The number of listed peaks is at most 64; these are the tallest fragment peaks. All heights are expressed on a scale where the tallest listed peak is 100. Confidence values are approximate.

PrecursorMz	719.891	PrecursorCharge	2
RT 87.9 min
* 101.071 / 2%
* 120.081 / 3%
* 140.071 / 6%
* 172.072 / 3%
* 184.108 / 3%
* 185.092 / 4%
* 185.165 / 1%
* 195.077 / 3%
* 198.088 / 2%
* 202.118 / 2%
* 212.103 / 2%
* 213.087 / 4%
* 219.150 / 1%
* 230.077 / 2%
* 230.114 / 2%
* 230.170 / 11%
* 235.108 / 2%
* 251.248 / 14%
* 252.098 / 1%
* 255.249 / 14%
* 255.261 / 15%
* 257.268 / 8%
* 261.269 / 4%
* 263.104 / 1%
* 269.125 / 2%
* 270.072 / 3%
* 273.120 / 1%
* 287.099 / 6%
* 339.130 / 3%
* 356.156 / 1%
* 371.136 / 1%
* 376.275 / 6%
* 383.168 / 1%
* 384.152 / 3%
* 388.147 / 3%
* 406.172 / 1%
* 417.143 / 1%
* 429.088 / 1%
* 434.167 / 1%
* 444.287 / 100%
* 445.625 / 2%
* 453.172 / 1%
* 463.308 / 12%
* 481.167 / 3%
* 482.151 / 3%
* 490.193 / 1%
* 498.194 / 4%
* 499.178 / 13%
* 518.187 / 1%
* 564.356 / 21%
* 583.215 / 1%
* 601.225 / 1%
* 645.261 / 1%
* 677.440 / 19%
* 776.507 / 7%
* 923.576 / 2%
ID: QTGNDFVITSK[+229.1629]
Probability: 99%
PTMs: a TMT 6/10/11-plex tag on K11
Explained intensity: 38%
Cleavages seen: 7 of 10
Organism: Cyprinodon variegatus
Order not fixed by the main ion series: Q1-T2, G3-D5
Annotated peaks:
ion	m/z
y1 +K[+229.1629]	376.28
y2 +S	463.31
y3 +T	564.36
y4 +I	677.44
y5 +V	776.51
y6 +F	923.58
b2 +QT	230.11
b2-H2O	212.10
b2-NH3	213.09
b3-H2O	269.13
b4-H2O	383.17
b4-NH3	384.15
b5-H2O	498.19
b5-NH3	499.18
b6-H2O	645.26
a1	101.07
a2	202.12
internal TGN	273.12
internal GND	287.10
internal TGND	388.15
internal GNDF	434.17
F immonium	120.08
cleaved tag	230.17

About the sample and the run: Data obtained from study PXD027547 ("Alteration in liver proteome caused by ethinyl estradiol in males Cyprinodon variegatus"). Sample source (organism): Cyprinodon variegatus. Sample details: run type: fraction series; material: liver; sex: male; TMT mix: 5 ethinyl estradiol 100 ng/L pools and 5 solvent control (DMSO) pools; time: 7 days exposure. Cleavage enzyme: trypsin. The instrument used was LTQ Orbitrap Elite.